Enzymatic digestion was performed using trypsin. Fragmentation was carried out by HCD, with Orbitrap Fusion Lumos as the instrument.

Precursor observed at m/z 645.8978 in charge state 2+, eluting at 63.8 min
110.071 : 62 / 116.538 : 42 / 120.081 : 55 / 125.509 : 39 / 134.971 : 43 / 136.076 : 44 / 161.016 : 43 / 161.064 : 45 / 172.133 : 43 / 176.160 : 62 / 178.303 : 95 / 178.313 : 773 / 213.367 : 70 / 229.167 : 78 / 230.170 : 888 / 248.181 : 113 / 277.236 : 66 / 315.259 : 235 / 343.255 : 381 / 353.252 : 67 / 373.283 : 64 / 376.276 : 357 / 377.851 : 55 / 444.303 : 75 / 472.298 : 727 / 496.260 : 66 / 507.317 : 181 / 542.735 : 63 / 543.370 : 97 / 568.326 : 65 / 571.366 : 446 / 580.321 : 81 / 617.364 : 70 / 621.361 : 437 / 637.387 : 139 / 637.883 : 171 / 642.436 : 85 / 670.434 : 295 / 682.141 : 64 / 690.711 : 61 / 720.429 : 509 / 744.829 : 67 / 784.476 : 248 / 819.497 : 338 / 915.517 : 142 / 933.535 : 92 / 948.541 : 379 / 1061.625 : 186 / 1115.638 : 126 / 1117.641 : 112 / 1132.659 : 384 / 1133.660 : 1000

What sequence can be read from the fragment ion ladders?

Precursor: m/z 645.8978; charge: 2+; neutral mass: 1289.781 Da.

y fragments, read from the C-terminus, starting with one water and one proton (19.018):
y1 376.276: +357.258 = K(+229.16)
y2 507.317: +131.041 = M
y3 621.361: +114.044 = N
y4 720.429: +99.068 = V
y5 819.497: +99.068 = V
y6 948.541: +129.044 = E
From the final y ion to the full peptide (MH+): 342.25 = L/I with the terminal +229.16

Beginning at a proton (1.007), read the b ions from the N-terminus:
b1 343.255: +342.248 = L/I with the terminal +229.16
b2 472.298: +129.043 = E
b3 571.366: +99.068 = V
b4 670.434: +99.068 = V
b5 784.476: +114.042 = N
b6 915.517: +131.041 = M
Last b ion to whole peptide (MH+, less water): 357.26 = K(+229.16)

The match is [TMT6plex]-LEVVNMK[TMT6plex] (calculated mass 1289.778 Da). The steps do not tell L from I, so the letters chosen there are not shown by the ladders.

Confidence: 0.99
Assignments: 230.170 (intact tag); 472.298 (b2); 720.429 (y4); 571.366 (b3); 621.361 (y3); 343.255 (b1); 948.541 (y6); 376.276 (y1); 819.497 (y5); 670.434 (b4); 784.476 (b5); 315.259 (a1); 507.317 (y2); 637.883 (precursor-NH3++ isotope); 915.517 (b6); 637.387 (precursor-NH3++); 543.370 (a3); 642.436 (a4); 444.303 (a2)